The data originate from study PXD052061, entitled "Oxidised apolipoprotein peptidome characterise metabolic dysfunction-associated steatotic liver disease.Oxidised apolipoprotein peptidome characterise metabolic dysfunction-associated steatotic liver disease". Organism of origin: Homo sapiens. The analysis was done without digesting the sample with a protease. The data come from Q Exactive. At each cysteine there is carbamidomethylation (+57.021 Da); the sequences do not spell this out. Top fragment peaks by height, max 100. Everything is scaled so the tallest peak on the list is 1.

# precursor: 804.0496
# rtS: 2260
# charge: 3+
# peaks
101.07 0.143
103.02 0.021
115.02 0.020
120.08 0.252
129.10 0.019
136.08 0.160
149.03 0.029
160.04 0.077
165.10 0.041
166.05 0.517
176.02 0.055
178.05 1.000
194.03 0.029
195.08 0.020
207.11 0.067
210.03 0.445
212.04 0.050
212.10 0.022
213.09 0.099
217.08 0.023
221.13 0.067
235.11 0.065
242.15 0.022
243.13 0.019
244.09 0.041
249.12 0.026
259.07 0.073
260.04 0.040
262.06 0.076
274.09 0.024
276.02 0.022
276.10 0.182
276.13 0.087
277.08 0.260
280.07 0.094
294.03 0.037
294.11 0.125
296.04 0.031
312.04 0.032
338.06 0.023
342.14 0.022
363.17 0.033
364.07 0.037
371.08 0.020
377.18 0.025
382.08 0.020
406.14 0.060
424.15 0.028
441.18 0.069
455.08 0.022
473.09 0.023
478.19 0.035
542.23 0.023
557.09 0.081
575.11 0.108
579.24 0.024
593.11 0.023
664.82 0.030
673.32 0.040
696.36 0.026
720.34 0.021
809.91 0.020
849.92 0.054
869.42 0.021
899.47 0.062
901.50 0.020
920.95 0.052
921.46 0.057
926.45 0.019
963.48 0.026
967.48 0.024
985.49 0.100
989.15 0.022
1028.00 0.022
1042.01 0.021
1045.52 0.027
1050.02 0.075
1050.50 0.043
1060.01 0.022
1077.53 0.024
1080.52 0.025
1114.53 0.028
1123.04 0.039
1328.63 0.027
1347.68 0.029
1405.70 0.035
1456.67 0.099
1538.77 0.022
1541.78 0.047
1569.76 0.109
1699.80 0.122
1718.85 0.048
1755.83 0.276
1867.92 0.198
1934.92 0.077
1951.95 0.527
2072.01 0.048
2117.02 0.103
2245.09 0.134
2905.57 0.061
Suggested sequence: YAQDTQEKLNHQLEGLTFQM(+15.99), 0.99
Chemical formula: C104H160N28O36S | Calculated mass: 2409.1271 Da | Mass error: -0.0 ppm | Intensity explained: 49% | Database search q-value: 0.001 | Observed mass: 2409.127 Da
Ions assigned:
F immonium	120.08
Y immonium	136.08
y1	166.05
a2	207.11
internal-DT	217.08
internal-TF-CO	221.13
b2	235.11
internal-QL	242.15
internal-LE	243.13
internal-QD	244.09
internal-TF	249.12
y2-H2O	276.10
internal-FQ	276.13
y2-NH3	277.08
y2	294.11
b3	363.17
y3-CH4SO	377.18
y3-NH3	424.15
y3	441.18
b4	478.19
y4	542.23
b5	579.24
b11^2	664.82
b12-NH3^2	720.34
b14^2	849.92
b15-H2O^2	869.42
b16-NH3^2	926.45
b17^2	985.49
b18-H2O^2	1050.02
b18-NH3^2	1050.50
b9	1077.53
b19-NH3^2	1114.53
b19^2	1123.04
b11	1328.63
b12	1456.67
a13	1541.78
b13	1569.76
b15	1755.83
b17-H2O	1951.95
b18	2117.02
b19	2245.09